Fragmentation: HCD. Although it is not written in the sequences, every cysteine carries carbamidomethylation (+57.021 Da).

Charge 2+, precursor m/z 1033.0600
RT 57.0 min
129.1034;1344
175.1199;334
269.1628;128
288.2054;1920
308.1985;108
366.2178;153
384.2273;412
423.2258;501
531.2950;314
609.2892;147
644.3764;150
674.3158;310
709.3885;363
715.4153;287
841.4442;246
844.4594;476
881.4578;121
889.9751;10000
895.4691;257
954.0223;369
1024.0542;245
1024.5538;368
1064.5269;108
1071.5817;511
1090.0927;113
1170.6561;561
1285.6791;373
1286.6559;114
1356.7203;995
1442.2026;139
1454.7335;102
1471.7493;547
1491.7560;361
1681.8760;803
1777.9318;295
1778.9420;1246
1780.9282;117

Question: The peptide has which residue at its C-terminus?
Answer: R = arginine.

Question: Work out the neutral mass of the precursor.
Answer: Mass (neutral) 2064.105 Da, computed as (m/z − 1.00728) × 2.

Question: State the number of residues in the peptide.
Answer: Its length is 20 residues.

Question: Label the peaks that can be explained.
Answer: 175.1199 [y1 +R]; 288.2054 [y2 +L]; 531.2950 [y5 +AGD]; 644.3764 [y6 +I]; 715.4153 [y7 +A]; 844.4594 [y8 +E]; 1071.5817 [y10 +NL]; 1170.6561 [y11 +V]; 1285.6791 [y12 +D]; 1356.7203 [y13 +A]; 1471.7493 [y14 +D]; 1681.8760 [y16 +PL]; 841.4442 [y16^2+]; 1778.9420 [y17 +P]; 889.9751 [y17^2+]; 954.0223 [y18^2+ +K]; 384.2273 [b4]; 709.3885 [b7 +PLD]; 1454.7335 [y14-NH3]; 881.4578 [y17-NH3^2+]; 269.1628 [b3-H2O]; 366.2178 [b4-H2O]; 1024.0542 [p-H2O^2+]; 308.1985 [internal PPL]; 423.2258 [internal PPLD]; 609.2892 [internal PPLDAD]; 1024.5538 [p-H2O^2+ M+1]

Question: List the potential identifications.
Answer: GTKPPLDADVNLEAIAGDLR - high, 99%